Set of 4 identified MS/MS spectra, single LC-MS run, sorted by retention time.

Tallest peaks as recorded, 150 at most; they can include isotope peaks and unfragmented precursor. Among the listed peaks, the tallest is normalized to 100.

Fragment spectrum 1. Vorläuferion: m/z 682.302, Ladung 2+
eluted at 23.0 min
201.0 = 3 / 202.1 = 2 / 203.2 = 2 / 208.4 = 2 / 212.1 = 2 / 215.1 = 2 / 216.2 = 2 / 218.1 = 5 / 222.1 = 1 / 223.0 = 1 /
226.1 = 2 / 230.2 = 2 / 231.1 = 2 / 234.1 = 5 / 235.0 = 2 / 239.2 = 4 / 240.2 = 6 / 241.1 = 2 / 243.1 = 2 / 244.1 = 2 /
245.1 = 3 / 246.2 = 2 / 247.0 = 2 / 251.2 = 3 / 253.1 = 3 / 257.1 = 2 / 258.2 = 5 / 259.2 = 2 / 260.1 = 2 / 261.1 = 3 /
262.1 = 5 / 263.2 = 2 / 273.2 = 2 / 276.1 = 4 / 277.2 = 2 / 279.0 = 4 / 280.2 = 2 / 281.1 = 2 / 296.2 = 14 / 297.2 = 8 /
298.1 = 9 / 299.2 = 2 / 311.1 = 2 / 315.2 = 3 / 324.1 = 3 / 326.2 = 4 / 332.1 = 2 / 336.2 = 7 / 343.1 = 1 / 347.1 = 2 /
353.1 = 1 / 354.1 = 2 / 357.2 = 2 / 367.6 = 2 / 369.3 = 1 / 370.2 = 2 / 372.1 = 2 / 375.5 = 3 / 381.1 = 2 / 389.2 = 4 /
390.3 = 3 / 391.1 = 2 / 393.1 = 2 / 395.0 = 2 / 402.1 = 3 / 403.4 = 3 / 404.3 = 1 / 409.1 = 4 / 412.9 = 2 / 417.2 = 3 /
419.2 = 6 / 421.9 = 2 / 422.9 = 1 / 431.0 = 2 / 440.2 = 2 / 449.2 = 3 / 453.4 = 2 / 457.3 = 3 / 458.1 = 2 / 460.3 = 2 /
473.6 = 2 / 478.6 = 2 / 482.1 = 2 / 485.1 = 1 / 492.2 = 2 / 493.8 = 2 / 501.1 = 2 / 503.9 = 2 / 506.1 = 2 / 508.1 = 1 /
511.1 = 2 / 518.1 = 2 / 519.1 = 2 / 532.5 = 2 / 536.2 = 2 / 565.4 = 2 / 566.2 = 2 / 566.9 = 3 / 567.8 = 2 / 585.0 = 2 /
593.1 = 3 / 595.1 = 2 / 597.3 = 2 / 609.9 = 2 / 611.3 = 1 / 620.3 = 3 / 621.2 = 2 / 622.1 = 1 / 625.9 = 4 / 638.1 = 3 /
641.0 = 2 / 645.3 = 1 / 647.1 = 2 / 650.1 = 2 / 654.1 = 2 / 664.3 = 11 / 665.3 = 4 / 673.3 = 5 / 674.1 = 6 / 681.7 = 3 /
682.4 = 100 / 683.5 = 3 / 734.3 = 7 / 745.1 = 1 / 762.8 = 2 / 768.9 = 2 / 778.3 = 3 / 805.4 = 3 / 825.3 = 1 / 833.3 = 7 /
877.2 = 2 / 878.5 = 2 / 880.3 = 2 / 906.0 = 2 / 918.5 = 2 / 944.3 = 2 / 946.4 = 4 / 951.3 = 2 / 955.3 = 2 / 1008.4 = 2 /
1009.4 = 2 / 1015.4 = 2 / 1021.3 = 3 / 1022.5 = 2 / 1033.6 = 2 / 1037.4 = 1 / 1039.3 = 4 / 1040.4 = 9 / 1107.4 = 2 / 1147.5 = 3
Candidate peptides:
* LTQDHDNMFDK 0.98
Marked peaks:
215.1	b2
262.1	y2
298.1	b5^2+
315.2	a3
326.2	b3-17
343.1	b3
409.1	y3
440.2	b4-18
673.3	precursor-18^2+
955.3	b8
1021.3	y8

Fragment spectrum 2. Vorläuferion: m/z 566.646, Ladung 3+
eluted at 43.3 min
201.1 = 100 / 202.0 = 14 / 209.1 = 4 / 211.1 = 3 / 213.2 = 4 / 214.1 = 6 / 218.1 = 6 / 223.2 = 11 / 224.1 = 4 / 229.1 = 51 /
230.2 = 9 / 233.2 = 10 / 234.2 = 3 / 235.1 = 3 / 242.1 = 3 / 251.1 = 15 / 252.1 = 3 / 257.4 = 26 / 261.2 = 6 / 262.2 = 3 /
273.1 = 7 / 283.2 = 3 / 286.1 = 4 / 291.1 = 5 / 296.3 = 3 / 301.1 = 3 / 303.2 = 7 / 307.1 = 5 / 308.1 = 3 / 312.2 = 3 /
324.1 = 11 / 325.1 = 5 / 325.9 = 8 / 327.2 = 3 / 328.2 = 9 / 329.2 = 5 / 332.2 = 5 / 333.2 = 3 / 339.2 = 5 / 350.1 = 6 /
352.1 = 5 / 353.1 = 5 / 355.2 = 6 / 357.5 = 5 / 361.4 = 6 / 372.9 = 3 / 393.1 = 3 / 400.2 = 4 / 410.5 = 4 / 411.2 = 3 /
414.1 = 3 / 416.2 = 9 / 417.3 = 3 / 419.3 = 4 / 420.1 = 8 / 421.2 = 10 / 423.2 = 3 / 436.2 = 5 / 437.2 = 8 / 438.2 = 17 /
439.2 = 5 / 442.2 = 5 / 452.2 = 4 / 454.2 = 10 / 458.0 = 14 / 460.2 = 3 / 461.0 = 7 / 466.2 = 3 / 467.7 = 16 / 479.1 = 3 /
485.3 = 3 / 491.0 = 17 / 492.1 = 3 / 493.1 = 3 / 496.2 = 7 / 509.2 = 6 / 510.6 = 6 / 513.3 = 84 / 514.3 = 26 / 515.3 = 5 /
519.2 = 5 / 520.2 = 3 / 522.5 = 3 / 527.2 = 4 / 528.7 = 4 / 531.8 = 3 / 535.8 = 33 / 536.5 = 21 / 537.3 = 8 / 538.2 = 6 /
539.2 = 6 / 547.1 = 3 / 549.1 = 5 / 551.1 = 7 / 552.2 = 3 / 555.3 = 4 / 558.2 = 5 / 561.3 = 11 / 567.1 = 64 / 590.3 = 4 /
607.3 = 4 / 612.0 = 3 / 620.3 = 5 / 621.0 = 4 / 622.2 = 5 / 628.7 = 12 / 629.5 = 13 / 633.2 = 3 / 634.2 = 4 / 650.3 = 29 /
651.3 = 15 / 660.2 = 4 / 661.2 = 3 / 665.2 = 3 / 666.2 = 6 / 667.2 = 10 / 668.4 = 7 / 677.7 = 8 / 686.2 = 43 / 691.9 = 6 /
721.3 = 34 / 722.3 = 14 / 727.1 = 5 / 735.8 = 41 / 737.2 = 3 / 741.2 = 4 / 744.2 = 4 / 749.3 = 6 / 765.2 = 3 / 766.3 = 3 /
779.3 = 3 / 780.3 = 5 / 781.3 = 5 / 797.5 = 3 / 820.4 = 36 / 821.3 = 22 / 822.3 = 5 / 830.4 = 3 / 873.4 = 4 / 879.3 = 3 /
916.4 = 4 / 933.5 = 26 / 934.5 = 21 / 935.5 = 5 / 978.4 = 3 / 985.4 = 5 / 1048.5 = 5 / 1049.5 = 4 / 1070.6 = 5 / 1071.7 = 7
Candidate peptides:
* DLVNWHLVAHPLQR 0.99
Marked peaks:
201.1	a2
229.1	b2
303.2	y2
325.9	y5^2+
328.2	b3
416.2	y3
417.3	y3 iso1
442.2	b4
467.7	y8^2+
513.3	y4
514.3	y4 iso1
535.8	y9^2+
628.7	y10^2+
650.3	y5
651.3	y5 iso1
686.2	y11^2+
721.3	y6
722.3	y6 iso1
735.8	y12^2+
765.2	b6
820.4	y7
821.3	y7 iso1
933.5	y8
1048.5	b9
1049.5	b9 iso1
1070.6	y9

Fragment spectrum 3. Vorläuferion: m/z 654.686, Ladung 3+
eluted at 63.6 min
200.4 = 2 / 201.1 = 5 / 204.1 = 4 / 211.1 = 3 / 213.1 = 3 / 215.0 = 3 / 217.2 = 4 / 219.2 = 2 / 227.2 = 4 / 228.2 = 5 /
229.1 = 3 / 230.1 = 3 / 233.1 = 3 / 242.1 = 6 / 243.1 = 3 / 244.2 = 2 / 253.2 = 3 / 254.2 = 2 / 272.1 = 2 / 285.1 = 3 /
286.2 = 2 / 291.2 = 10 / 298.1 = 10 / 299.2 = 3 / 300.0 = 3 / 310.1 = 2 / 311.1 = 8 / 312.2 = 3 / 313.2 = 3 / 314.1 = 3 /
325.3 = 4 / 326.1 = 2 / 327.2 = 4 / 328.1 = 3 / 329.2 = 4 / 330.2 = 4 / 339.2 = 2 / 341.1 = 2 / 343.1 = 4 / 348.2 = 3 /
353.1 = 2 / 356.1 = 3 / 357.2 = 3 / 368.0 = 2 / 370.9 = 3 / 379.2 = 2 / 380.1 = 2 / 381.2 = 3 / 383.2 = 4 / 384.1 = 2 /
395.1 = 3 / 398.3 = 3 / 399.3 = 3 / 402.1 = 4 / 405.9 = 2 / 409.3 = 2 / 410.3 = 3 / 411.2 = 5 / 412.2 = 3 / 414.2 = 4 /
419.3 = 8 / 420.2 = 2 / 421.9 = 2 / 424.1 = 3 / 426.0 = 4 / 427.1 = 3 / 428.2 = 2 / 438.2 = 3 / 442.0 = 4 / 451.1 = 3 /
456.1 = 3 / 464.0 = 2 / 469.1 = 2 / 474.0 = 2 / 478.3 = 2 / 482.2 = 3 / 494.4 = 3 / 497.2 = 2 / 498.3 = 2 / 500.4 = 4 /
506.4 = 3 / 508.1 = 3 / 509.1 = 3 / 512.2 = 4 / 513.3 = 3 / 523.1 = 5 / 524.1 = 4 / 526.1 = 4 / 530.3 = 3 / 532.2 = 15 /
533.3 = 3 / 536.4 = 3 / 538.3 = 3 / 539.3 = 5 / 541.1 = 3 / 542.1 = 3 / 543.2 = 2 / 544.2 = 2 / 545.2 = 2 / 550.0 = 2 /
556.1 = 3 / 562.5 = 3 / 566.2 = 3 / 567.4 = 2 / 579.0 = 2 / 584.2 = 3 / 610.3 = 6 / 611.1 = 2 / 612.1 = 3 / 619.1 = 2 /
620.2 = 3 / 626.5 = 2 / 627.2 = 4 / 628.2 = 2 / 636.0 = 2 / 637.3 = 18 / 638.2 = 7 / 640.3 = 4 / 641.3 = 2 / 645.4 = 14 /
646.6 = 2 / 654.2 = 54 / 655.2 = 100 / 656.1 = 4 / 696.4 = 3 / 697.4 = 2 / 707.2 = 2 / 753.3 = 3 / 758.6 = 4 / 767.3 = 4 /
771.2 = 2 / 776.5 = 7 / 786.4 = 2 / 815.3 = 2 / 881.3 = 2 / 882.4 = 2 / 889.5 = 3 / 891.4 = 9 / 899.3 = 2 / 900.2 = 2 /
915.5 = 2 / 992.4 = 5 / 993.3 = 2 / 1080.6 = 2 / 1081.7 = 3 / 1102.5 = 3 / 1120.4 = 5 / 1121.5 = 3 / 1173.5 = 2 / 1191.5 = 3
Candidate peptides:
* ALILQTMAGATDMLLQSGK 0.99
Marked peaks:
204.1	y2
291.2	y3
298.1	b3
411.2	b4
419.3	y4
420.2	y4 iso1
532.2	y5 or y10^2+
536.4	b11^2+
539.3	b5
640.3	b6
641.3	b6 iso1
645.4	y6
889.5	y17^2+
891.4	y8
992.4	y9
993.3	y9 iso1
1120.4	y11
1121.5	y11 iso1
1191.5	y12

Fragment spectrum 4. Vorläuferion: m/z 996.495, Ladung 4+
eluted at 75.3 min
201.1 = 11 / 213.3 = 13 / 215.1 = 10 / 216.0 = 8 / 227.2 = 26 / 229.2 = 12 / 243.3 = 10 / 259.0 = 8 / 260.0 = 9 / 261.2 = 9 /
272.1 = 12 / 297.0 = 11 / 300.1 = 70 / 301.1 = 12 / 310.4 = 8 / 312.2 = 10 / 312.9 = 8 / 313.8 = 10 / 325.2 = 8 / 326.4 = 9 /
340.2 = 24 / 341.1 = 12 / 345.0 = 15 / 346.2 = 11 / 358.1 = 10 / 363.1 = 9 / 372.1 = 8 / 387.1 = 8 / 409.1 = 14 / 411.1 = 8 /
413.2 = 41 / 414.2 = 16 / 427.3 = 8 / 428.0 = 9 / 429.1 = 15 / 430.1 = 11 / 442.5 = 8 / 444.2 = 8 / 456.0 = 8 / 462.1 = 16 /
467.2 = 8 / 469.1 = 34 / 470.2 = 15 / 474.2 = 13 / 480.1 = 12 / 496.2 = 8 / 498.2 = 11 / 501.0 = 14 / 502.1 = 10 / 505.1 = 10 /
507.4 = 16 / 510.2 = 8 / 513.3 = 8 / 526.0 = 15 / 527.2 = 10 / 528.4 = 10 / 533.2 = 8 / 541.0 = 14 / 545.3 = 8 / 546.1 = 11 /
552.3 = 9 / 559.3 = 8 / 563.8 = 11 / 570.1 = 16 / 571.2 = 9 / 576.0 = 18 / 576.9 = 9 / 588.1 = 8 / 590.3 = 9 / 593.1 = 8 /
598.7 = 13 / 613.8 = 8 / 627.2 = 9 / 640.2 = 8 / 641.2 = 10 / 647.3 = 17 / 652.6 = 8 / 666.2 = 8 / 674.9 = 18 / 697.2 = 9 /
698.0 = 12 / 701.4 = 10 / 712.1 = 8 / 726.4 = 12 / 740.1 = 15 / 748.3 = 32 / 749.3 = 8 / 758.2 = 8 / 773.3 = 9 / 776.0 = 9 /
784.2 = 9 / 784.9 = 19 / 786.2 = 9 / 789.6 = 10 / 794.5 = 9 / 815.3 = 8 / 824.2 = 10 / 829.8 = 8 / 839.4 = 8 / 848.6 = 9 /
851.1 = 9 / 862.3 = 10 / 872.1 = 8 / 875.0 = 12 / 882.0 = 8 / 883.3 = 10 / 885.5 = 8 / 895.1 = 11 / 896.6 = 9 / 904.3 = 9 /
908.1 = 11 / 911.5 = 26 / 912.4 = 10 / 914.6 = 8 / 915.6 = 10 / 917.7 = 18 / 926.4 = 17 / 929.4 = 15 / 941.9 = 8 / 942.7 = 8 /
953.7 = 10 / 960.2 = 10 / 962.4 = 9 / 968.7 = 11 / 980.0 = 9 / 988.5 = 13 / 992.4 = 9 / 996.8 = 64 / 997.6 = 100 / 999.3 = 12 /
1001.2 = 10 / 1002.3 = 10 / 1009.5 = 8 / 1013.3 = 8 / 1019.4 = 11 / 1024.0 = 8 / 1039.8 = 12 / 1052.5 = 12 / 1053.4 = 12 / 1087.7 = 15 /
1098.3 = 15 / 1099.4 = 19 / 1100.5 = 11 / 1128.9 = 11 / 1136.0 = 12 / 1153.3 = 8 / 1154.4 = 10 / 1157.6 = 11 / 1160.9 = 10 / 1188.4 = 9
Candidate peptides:
* DAIIINGINYYSHAIESAVEELPEIETSYTAAC[+57.0215]AVR 0.90
Marked peaks:
272.1	a3
300.1	b3
345.0	y3
413.2	b4
505.1	y4
640.2	b6
647.3	y6
748.3	y7
749.3	y7 iso1
911.5	y8
912.4	y8 iso1
1019.4	y18^2+
1087.7	b20^2+ or b10
1099.4	y10
1100.5	y10 iso1

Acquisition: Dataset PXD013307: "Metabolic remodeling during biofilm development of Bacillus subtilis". Source organism: Bacillus subtilis subsp. subtilis NCIB 3610 = ATCC 6051 = DSM 10. The sample: strain: NCIB 3610; material: pellicle biofilm cells; time: 28 h. Digest: trypsin. MS/MS fragmentation: HCD. MS2 resolution: low (0.5 m/z tolerance).